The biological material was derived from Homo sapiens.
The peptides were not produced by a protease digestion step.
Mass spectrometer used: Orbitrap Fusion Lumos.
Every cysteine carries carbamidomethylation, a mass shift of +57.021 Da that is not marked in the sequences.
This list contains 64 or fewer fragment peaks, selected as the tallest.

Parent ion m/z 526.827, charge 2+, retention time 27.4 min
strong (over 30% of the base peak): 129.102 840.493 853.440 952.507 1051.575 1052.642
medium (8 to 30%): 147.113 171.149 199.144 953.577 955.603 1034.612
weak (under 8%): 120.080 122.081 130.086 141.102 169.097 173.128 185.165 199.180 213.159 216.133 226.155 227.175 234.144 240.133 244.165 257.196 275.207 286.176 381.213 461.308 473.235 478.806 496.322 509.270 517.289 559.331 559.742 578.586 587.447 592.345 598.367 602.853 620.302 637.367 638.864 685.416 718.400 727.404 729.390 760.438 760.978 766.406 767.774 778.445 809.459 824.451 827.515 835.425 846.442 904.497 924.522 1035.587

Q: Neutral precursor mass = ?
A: Taking the proton mass 1.00728 off the m/z and then multiplying by 2 gives 1051.639 Da.

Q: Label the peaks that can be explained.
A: 129.102 y1-H2O | 130.086 y1-NH3 | 147.113 y1 | 185.165 a2 | 213.159 b2 | 257.196 y2-H2O | 275.207 y2 | 461.308 y4 | 592.345 b5 | 598.367 y5 | 727.404 y6 | 760.438 b7-H2O | 778.445 b7 | 840.493 y7 | 953.577 y8 | 1052.642 p

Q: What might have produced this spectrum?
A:
- VLLEHSVKK | 99%
Probably co-isolated: VVSEKQFSK, charge 2, m/z 526.29; its peaks: 199.144 b2 | 234.144 y2 | 286.176 b3 | 381.213 y3 | 509.270 y4 | 637.367 y5 | 766.406 y6 | 853.440 y7 | 952.507 y8